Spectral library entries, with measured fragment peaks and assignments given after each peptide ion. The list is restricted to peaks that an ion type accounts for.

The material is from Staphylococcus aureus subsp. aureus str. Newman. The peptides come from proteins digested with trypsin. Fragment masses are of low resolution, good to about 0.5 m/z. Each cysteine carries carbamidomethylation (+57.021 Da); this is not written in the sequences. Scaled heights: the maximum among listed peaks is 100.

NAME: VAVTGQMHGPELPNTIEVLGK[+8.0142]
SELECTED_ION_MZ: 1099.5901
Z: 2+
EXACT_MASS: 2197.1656
#1 m=553.5;h=11 y5
#2 m=767.3;h=35 b15++ or y7
#3 m=823.6;h=10 b16++
#4 m=824.5;h=36 b8
#5 m=825.6;h=11 b8 isotope
#6 m=881.5;h=40 b9
#7 m=882.5;h=20 b9 isotope
#8 m=914.7;h=13 y17++
#9 m=937.7;h=16 b18++
#10 m=965.0;h=11 y18++
#11 m=978.6;h=77 y9
#12 m=979.7;h=20 y9 isotope
#13 m=1202.7;h=10 b12-H2O
#14 m=1220.7;h=84 y11 or b12
#15 m=1317.8;h=43 y12
#16 m=1318.9;h=23 y12 isotope
#17 m=1374.9;h=100 y13
#18 m=1376.0;h=30 y13 isotope
#19 m=1431.9;h=7 b14
#20 m=1493.9;h=6 y14-H2O
#21 m=1511.9;h=41 y14
#22 m=1513.0;h=24 y14 isotope
#23 m=1532.8;h=7 b15
#24 m=1629.0;h=7 b16-NH3
#25 m=1642.9;h=9 y15
#26 m=1646.0;h=19 b16
#27 m=1646.9;h=7 b16 isotope
#28 m=1775.0;h=20 b17
#29 m=1776.0;h=15 b17 isotope
#30 m=1874.1;h=12 b18
#31 m=1875.1;h=14 b18 isotope
$$$$
Match confidence: 99%

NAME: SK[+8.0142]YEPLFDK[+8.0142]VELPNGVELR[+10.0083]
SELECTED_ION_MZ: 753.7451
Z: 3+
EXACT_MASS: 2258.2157
#1 m=369.2;h=3 b3-H2O
#2 m=387.2;h=4 b3
#3 m=427.3;h=4 y3
#4 m=498.2;h=9 b4-H2O
#5 m=516.3;h=10 b4
#6 m=517.3;h=4 b4 isotope
#7 m=612.4;h=7 b10++
#8 m=636.4;h=9 y11++
#9 m=676.8;h=9 b11++
#10 m=733.6;h=36 b12++
#11 m=794.5;h=67 y7
#12 m=795.5;h=21 y7 isotope
#13 m=872.7;h=95 y15++
#14 m=907.6;h=15 y8
#15 m=937.2;h=26 y16++
#16 m=981.8;h=11 b17++
#17 m=1018.8;h=100 y17++
#18 m=1036.6;h=18 y9
#19 m=1124.6;h=3 b9
#20 m=1135.7;h=4 y10
#21 m=1352.8;h=4 b11
#22 m=1465.8;h=5 b12
$$$$
Match confidence: 99%

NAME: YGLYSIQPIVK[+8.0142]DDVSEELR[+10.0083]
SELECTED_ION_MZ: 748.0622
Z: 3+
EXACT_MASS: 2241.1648
#1 m=334.3;h=3 b3
#2 m=497.3;h=2 b4
#3 m=554.7;h=7 y9++
#4 m=604.5;h=3 y10++
#5 m=643.4;h=7 y5
#6 m=709.4;h=18 y12++
#7 m=764.7;h=16 y13-H2O++ or y13-NH3++
#8 m=773.4;h=7 y13++
#9 m=830.2;h=24 y14++
#10 m=873.7;h=95 y15++
#11 m=955.2;h=100 y16++
#12 m=1011.8;h=14 y17++
#13 m=1035.5;h=3 b9
#14 m=1040.3;h=17 y18++
#15 m=1134.7;h=2 b10
$$$$
Match confidence: 99%

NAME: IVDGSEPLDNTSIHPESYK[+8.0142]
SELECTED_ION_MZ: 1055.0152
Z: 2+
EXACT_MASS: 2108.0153
#1 m=405.2;h=5 y3
#2 m=534.3;h=4 y4
#3 m=573.4;h=6 a6
#4 m=601.4;h=7 b6
#5 m=613.4;h=5 y5-H2O
#6 m=631.3;h=49 y5
#7 m=750.5;h=6 y6-H2O
#8 m=754.8;h=25 y13++
#9 m=768.4;h=37 y6
#10 m=810.5;h=6 y14-H2O++
#11 m=811.4;h=9 b8
#12 m=863.2;h=5 y15++
#13 m=882.7;h=10 y16-H2O++
#14 m=891.5;h=42 y16++
#15 m=926.6;h=15 b9
#16 m=948.9;h=34 y17++
#17 m=968.5;h=11 y8
#18 m=978.3;h=11 b18++
#19 m=1069.5;h=9 y9
#20 m=1183.7;h=35 y10
#21 m=1184.7;h=5 y10 isotope
#22 m=1281.7;h=4 y11-NH3
#23 m=1298.7;h=27 y11
#24 m=1323.8;h=11 b13-H2O
#25 m=1460.9;h=9 b14-H2O
#26 m=1478.8;h=54 b14
#27 m=1479.8;h=19 b14 isotope
#28 m=1490.9;h=4 y13-H2O
#29 m=1508.8;h=100 y13
#30 m=1509.8;h=23 y13 isotope
#31 m=1638.0;h=6 y14
#32 m=1705.0;h=4 b16
#33 m=1725.0;h=7 y15
$$$$
Match confidence: 99%